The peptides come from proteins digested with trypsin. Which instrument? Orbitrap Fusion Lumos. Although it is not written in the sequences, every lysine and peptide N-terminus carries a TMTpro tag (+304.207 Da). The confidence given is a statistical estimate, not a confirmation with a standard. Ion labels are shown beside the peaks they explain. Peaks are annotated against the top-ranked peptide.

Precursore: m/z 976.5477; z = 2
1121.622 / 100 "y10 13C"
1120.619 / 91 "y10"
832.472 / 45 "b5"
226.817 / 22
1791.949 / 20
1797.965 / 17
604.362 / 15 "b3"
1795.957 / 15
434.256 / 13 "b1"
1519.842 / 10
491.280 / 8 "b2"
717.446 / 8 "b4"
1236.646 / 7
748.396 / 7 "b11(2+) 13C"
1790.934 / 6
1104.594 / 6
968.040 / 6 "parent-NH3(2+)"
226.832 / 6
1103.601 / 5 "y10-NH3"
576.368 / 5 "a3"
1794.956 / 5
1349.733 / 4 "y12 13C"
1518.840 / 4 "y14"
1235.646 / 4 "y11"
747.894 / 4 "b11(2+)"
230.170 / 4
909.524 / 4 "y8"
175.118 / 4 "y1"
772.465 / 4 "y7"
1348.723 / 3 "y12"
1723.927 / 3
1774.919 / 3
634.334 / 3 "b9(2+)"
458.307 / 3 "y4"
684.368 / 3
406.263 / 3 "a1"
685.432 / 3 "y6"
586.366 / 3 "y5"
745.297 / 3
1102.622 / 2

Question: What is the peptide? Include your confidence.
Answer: {"EGLIDPNHSVQIGIR": 0.99}